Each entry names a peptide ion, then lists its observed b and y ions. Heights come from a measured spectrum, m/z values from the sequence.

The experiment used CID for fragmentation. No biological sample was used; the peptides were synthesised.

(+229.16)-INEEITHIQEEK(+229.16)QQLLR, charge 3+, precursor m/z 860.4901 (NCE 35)
[288.203,1] y2
[329.206,1] y5²⁺
[343.254,10] b1
[401.287,3] y3
[457.297,7] b2
[507.835,27] y6²⁺
[529.346,4] y4
[533.790,10] b7²⁺
[572.356,19] y7²⁺
[586.340,16] b3
[590.332,10] b8²⁺
[636.877,6] y8²⁺
[654.361,10] b9²⁺
[657.404,6] y5
[700.907,10] y9²⁺
[715.382,34] b4
[718.883,20] b10²⁺
[757.449,20] y10²⁺
[783.404,7] b11²⁺
[825.978,26] y11²⁺
[828.466,100] b5
[876.502,10] y12²⁺
[929.514,24] b6
[933.044,14] y13²⁺
[962.033,11] b12²⁺
[997.565,20] y14²⁺
[1014.662,9] y6
[1026.062,10] b13²⁺
[1062.087,13] y15²⁺
[1066.573,13] b7
[1090.092,16] b14²⁺
[1119.108,57] y16²⁺
[1143.705,9] y7
[1146.634,11] b15²⁺
[1179.657,9] b8
[1203.176,49] b16²⁺
[1272.747,10] y8
[1307.716,3] b9
[1400.806,14] y9
[1436.758,4] b10
[1513.890,6] y10
[1565.801,13] b11
[1650.949,3] y11

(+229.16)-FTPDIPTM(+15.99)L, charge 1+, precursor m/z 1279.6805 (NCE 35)
[377.239,3] b1
[477.238,9] y4
[478.286,12] b2
[590.322,2] y5
[690.366,100] b4
[802.401,13] y7
[803.450,90] b5
[900.503,2] b6
[903.449,7] y8
[1001.551,6] b7
[1148.586,9] b8

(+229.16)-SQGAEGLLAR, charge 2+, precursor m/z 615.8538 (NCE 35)
[175.119,9] y1
[246.156,5] y2
[317.202,15] b1
[359.240,14] y3
[365.216,4] y7²⁺
[445.261,16] b2
[457.756,2] y9²⁺
[472.324,8] y4
[502.282,14] b3
[529.346,100] y5
[573.319,26] b4
[658.388,8] y6
[702.362,74] b5
[729.425,17] y7
[759.383,50] b6
[786.447,32] y8
[872.468,72] b7
[914.505,19] y9
[985.552,38] b8
[1056.589,44] b9

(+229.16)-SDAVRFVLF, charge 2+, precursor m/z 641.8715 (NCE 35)
[279.170,4] y2
[317.202,4] b1
[378.239,1] y3
[379.722,11] b5²⁺
[432.229,64] b2
[453.256,6] b6²⁺
[502.790,26] b7²⁺
[503.266,10] b3
[525.307,2] y4
[559.332,100] b8²⁺
[602.335,15] b4
[681.408,4] y5
[758.436,3] b5
[780.477,2] y6
[851.514,82] y7
[905.504,1] b6
[966.541,5] y8
[1004.573,3] b7
[1117.657,2] b8